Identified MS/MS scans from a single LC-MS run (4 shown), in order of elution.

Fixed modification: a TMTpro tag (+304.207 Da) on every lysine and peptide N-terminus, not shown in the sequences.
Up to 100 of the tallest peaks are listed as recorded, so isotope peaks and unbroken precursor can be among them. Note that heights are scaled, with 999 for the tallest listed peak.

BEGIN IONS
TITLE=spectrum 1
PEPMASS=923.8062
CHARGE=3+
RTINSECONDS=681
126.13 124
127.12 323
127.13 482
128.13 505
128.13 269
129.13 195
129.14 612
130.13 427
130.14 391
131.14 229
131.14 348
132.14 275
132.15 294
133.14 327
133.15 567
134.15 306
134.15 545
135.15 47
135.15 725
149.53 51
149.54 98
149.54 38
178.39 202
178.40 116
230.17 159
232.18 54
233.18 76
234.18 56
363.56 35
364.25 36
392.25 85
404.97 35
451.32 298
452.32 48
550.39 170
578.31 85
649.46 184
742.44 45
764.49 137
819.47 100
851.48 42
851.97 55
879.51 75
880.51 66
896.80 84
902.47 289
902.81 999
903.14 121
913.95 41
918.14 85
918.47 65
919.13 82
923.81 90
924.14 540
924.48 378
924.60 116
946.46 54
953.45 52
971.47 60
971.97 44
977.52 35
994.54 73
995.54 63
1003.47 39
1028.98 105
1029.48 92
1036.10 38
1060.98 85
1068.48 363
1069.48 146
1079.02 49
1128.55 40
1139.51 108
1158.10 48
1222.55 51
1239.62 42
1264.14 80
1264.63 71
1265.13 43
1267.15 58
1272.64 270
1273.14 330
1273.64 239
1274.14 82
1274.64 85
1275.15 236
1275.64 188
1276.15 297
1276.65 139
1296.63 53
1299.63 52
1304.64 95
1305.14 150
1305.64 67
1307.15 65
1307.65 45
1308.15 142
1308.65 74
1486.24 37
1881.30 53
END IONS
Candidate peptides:
  SGESSNSDAM(ox)GKDDDVVK (secure, 99%)
Precursor mass error: +0.4 ppm
Share of listed intensity explained: 59%
Backbone bonds with an ion: 12 of 17
Fragment assignments: 451.32 -> y1, 550.39 -> y2, 649.46 -> y3, 764.49 -> y4, 879.51 -> y5, 994.54 -> y6, 742.44 -> y8²⁺, 851.48 -> y10²⁺, 392.25 -> b1, 578.31 -> b3, 953.45 -> b7, 1068.48 -> b8, 1139.51 -> b9, 1003.47 -> b14²⁺, 1060.98 -> b15²⁺, 977.52 -> y6-NH3, 819.47 -> y10-CH4SO²⁺, 1222.55 -> b10-CH4SO, 364.25 -> a1, 902.47 -> prec-CH4SO³⁺, 918.14 -> prec-NH3³⁺, 923.81 -> prec³⁺, 126.13 -> reporter ion, 127.12 -> reporter ion, 127.13 -> reporter ion, 128.13 -> reporter ion, 128.13 -> reporter ion, 129.13 -> reporter ion, 129.14 -> reporter ion, 130.13 -> reporter ion, 130.14 -> reporter ion, 131.14 -> reporter ion, 131.14 -> reporter ion, 132.14 -> reporter ion, 132.15 -> reporter ion, 133.14 -> reporter ion, 133.15 -> reporter ion, 134.15 -> reporter ion, 134.15 -> reporter ion, 135.15 -> reporter ion, 135.15 -> reporter ion, 452.32 -> y1 M+1, 880.51 -> y5 M+1, 918.47 -> prec-NH3³⁺ M+1, 995.54 -> y6 M+1, 1069.48 -> b8 M+1

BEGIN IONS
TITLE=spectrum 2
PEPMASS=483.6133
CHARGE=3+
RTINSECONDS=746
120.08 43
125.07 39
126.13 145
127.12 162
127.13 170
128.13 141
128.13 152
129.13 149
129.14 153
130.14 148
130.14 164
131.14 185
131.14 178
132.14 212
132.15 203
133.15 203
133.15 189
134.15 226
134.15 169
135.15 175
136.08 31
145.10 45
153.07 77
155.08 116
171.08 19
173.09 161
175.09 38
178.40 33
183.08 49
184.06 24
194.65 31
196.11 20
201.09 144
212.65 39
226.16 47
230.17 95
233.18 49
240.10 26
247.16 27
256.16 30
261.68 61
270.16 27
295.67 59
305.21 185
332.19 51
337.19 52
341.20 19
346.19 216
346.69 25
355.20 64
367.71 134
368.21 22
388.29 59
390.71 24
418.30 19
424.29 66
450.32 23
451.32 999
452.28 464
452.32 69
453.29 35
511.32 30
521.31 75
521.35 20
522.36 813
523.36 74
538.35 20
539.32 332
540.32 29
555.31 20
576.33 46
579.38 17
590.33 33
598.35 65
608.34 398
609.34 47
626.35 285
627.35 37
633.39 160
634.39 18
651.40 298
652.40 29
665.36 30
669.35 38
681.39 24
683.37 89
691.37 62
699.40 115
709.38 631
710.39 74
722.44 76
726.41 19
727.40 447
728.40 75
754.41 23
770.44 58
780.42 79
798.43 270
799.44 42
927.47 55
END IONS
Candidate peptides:
  FSSTAEAK (secure, 99%)
Precursor mass error: +0.9 ppm
Share of listed intensity explained: 85%
Backbone bonds with an ion: 7 of 7
Fragment assignments: 451.32 -> y1, 226.16 -> y1²⁺, 522.36 -> y2, 261.68 -> y2²⁺, 651.40 -> y3, 722.44 -> y4, 452.28 -> b1, 539.32 -> b2, 626.35 -> b3, 727.40 -> b4, 798.43 -> b5, 927.47 -> b6, 633.39 -> y3-H2O, 521.31 -> b2-H2O, 608.34 -> b3-H2O, 709.38 -> b4-H2O, 780.42 -> b5-H2O, 424.29 -> a1, 511.32 -> a2, 598.35 -> a3, 699.40 -> a4, 770.44 -> a5, 145.10 -> int TA-CO, 155.08 -> int TA-H2O, 173.09 -> int TA, 183.08 -> int AE-H2O, 201.09 -> int AE, 120.08 -> Imm-F, 305.21 -> whole tag, 126.13 -> reporter ion, 127.12 -> reporter ion, 127.13 -> reporter ion, 128.13 -> reporter ion, 128.13 -> reporter ion, 129.13 -> reporter ion, 129.14 -> reporter ion, 130.14 -> reporter ion, 130.14 -> reporter ion, 131.14 -> reporter ion, 131.14 -> reporter ion, 132.14 -> reporter ion, 132.15 -> reporter ion, 133.15 -> reporter ion, 133.15 -> reporter ion, 134.15 -> reporter ion, 134.15 -> reporter ion, 135.15 -> reporter ion, 452.32 -> y1 M+1, 453.29 -> b1 M+1, 523.36 -> y2 M+1, 540.32 -> b2 M+1, 609.34 -> b3-H2O M+1, 627.35 -> b3 M+1, 634.39 -> y3-H2O M+1, 652.40 -> y3 M+1, 710.39 -> b4-H2O M+1, 728.40 -> b4 M+1, 799.44 -> b5 M+1

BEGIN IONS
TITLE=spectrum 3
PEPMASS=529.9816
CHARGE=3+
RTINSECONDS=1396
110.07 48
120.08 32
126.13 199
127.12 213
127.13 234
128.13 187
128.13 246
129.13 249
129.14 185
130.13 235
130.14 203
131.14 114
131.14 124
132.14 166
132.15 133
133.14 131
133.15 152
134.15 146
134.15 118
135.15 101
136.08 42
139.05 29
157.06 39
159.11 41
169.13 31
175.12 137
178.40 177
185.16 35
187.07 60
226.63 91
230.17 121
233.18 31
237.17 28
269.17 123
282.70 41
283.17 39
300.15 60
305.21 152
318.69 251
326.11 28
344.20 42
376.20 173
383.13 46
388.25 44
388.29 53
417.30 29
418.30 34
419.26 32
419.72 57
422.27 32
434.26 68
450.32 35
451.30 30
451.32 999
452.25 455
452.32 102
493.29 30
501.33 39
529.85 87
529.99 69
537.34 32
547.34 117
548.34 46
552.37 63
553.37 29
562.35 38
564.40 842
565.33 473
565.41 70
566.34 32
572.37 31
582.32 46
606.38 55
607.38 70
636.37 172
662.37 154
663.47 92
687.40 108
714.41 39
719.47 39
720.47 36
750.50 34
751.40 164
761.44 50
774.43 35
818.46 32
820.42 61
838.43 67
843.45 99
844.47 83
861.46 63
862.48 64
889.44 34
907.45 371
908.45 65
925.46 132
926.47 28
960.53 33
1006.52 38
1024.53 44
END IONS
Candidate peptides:
  M(ox)IADSSVLK (secure, 99%)
Precursor mass error: +1.9 ppm
Share of listed intensity explained: 71%
Backbone bonds with an ion: 8 of 8
Fragment assignments: 451.32 -> y1, 564.40 -> y2, 282.70 -> y2²⁺, 663.47 -> y3, 750.50 -> y4, 452.25 -> b1, 565.33 -> b2, 636.37 -> b3, 751.40 -> b4, 838.43 -> b5, 925.46 -> b6, 1024.53 -> b7, 501.33 -> b2-CH4SO, 572.37 -> b3-CH4SO, 687.40 -> b4-CH4SO, 774.43 -> b5-CH4SO, 820.42 -> b5-H2O, 861.46 -> b6-CH4SO, 907.45 -> b6-H2O, 960.53 -> b7-CH4SO, 1006.52 -> b7-H2O, 537.34 -> a2, 187.07 -> int AD, 300.15 -> int IAD, 305.21 -> whole tag, 126.13 -> reporter ion, 127.12 -> reporter ion, 127.13 -> reporter ion, 128.13 -> reporter ion, 128.13 -> reporter ion, 129.13 -> reporter ion, 129.14 -> reporter ion, 130.13 -> reporter ion, 130.14 -> reporter ion, 131.14 -> reporter ion, 131.14 -> reporter ion, 132.14 -> reporter ion, 132.15 -> reporter ion, 133.14 -> reporter ion, 133.15 -> reporter ion, 134.15 -> reporter ion, 134.15 -> reporter ion, 135.15 -> reporter ion, 452.32 -> y1 M+1, 565.41 -> y2 M+1, 566.34 -> b2 M+1, 908.45 -> b6-H2O M+1, 926.47 -> b6 M+1

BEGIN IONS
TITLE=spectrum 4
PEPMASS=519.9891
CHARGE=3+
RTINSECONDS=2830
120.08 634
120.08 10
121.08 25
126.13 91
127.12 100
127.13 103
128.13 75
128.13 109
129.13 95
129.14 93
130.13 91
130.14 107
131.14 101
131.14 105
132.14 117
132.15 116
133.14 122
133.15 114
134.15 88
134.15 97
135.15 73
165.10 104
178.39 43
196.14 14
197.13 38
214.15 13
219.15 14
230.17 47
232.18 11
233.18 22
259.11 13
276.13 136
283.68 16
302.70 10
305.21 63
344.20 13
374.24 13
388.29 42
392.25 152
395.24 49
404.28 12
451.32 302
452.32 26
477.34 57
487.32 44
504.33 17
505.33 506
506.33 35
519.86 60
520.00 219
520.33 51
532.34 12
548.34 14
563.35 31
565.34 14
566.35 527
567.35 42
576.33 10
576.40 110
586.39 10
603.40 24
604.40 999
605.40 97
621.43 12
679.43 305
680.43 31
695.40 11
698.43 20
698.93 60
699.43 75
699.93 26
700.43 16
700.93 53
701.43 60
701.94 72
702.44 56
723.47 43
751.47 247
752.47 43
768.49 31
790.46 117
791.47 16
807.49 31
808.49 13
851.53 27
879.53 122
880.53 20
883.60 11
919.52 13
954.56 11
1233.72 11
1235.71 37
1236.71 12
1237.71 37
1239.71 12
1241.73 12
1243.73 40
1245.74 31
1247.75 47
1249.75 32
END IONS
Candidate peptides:
  SLVFQLDK (secure, 99%)
Precursor mass error: +2.0 ppm
Share of listed intensity explained: 80%
Backbone bonds with an ion: 7 of 7
Fragment assignments: 451.32 -> y1, 566.35 -> y2, 283.68 -> y2²⁺, 679.43 -> y3, 807.49 -> y4, 954.56 -> y5, 392.25 -> b1, 505.33 -> b2, 604.40 -> b3, 751.47 -> b4, 879.53 -> b5, 548.34 -> y2-H2O, 790.46 -> y4-NH3, 395.24 -> y4-H2O²⁺, 487.32 -> b2-H2O, 586.39 -> b3-H2O, 477.34 -> a2, 576.40 -> a3, 723.47 -> a4, 851.53 -> a5, 276.13 -> int FQ, 120.08 -> Imm-F, 305.21 -> whole tag, 126.13 -> reporter ion, 127.12 -> reporter ion, 127.13 -> reporter ion, 128.13 -> reporter ion, 128.13 -> reporter ion, 129.13 -> reporter ion, 129.14 -> reporter ion, 130.13 -> reporter ion, 130.14 -> reporter ion, 131.14 -> reporter ion, 131.14 -> reporter ion, 132.14 -> reporter ion, 132.15 -> reporter ion, 133.14 -> reporter ion, 133.15 -> reporter ion, 134.15 -> reporter ion, 134.15 -> reporter ion, 135.15 -> reporter ion, 121.08 -> Imm-F M+1, 452.32 -> y1 M+1, 506.33 -> b2 M+1, 567.35 -> y2 M+1, 605.40 -> b3 M+1, 680.43 -> y3 M+1, 752.47 -> b4 M+1, 791.47 -> y4-NH3 M+1, 808.49 -> y4 M+1, 880.53 -> b5 M+1

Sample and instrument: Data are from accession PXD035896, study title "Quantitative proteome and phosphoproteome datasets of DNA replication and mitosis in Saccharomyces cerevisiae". Sample origin: Saccharomyces cerevisiae. The study profiles proteome and phosphoproteome changes during S-phase progression and mitotic arrest in budding yeast. Triplicate cultures were synchronized in G1 with alpha factor and released into fresh medium (harvested at 30 and 40 min, early and late S-phase) or into nocodazole (harvested at 90 min, mitotic arrest). Samples were multiplexed with TMT isobaric tags. Cells harvested by centrifugation, rinsed with 20% TCA, digested, TMT-labelled and multiplexed; proteome and phosphopeptide-enriched fractions analysed on Orbitrap Fusion Lumos and Orbitrap Eclipse. Enzyme used for proteolysis: trypsin. MS2 fragmentation method: HCD.